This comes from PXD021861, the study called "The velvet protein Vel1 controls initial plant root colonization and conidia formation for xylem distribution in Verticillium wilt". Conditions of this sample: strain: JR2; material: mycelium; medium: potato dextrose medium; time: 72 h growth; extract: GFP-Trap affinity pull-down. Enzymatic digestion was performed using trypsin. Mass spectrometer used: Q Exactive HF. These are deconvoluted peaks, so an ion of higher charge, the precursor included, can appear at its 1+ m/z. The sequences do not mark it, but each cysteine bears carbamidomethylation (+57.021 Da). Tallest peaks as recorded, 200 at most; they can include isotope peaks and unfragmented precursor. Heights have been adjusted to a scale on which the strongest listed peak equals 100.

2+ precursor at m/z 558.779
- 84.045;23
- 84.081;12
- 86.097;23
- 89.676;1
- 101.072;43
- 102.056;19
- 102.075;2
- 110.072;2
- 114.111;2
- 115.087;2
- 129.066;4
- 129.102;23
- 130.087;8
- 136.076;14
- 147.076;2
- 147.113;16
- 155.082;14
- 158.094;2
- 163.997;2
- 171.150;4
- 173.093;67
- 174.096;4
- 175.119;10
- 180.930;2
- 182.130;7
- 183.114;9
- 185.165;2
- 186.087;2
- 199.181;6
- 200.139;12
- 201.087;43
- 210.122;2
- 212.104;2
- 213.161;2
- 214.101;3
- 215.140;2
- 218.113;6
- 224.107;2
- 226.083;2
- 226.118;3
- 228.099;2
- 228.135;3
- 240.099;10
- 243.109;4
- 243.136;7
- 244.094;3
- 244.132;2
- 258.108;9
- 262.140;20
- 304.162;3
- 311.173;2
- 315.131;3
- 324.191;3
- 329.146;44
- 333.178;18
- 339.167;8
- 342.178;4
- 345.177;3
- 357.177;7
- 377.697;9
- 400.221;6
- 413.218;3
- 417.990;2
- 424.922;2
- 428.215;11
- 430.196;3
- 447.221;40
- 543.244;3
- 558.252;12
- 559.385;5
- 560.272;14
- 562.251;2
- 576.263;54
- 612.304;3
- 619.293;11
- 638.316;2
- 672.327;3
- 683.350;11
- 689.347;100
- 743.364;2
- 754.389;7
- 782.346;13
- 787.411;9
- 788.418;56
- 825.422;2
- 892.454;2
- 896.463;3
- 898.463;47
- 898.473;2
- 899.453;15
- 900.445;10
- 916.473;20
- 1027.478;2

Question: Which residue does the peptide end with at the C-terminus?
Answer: Residue: lysine (K).

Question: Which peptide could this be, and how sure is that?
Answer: AEQVLENADK 0.99

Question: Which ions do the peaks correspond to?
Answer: 147.113 = y1 +K | 262.140 = y2 +D | 333.178 = y3 +A | 447.221 = y4 +N | 576.263 = y5 +E | 689.347 = y6 +L | 345.177 = y6++ | 788.418 = y7 +V | 916.473 = y8 +Q | 201.087 = b2 +AE | 329.146 = b3 +Q | 428.215 = b4 +V | 129.102 = y1-H2O | 130.087 = y1-NH3 | 244.132 = y2-H2O | 430.196 = y4-NH3 | 672.327 = y6-NH3 | 898.463 = y8-H2O | 899.453 = y8-NH3 | 173.093 = a2 | 400.221 = a4 | 158.094 = internal NA-CO | 185.165 = internal VL-CO | 186.087 = internal NA | 200.139 = internal QV-CO | 213.161 = internal VL | 215.140 = internal LE-CO | 226.083 = internal EN-H2O | 228.135 = internal QV | 240.099 = internal EQ-H2O | 243.136 = internal LE | 244.094 = internal EN | 258.108 = internal EQ | 315.131 = internal ENA | 339.167 = internal EQV-H2O | 357.177 = internal EQV | 84.045 = immonium E-H2O | 84.081 = immonium K-NH3 | 86.097 = immonium L/I | 101.072 = immonium Q | 102.056 = immonium E | 102.075 = immonium Q iso1 | 174.096 = a2 iso1

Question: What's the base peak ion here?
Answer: The peak at m/z 689.347 is the ion y6, which here means the last 6 residues (LENADK), charge 1+.

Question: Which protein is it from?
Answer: Fimbrin (BJF96_g999, A0A2J8DWM2), residues 352 to 361.

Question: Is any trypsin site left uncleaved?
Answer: None.